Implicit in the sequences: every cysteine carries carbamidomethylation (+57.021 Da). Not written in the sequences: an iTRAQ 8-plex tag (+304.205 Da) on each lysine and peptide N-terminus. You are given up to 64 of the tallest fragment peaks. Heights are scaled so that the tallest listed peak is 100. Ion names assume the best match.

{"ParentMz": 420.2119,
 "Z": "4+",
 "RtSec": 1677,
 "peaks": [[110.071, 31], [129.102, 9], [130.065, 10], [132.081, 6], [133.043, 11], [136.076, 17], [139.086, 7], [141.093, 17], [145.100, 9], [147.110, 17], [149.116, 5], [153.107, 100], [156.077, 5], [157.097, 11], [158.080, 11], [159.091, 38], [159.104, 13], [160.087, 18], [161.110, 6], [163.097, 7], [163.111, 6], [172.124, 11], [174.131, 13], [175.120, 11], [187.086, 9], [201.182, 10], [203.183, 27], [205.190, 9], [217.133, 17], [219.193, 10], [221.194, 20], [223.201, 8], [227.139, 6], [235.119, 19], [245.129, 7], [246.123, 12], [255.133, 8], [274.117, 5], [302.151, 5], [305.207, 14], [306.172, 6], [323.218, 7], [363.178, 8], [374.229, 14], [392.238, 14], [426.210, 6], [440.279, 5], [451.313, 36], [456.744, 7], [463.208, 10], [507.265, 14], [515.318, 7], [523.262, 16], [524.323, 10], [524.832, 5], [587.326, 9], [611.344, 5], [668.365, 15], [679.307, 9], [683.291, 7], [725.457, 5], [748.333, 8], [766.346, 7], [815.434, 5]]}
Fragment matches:
451.313,y1
668.365,y3
305.207,whole tag
507.265,b2
392.238,b1
133.043,C(cam) immonium
679.307,b4
748.333,b5-H2O
456.744,y5(2+)
766.346,b5
306.172,y2(2+)
815.434,y4
611.344,y2
Matches:
* SDN[Deamidated]GSPFGCK: 85%
Calculated monoisotopic mass: 1676.8289 Da
Share of listed intensity explained: 19%
Backbone bonds with an ion: 8 of 9
Precursor neutral mass: 1676.818 Da
Order taken from the database: N3-G4

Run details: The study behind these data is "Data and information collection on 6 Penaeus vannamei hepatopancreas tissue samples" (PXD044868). Organism(s): Penaeus vannamei. The proteins had been digested by trypsin. Instrument = Q Exactive HF.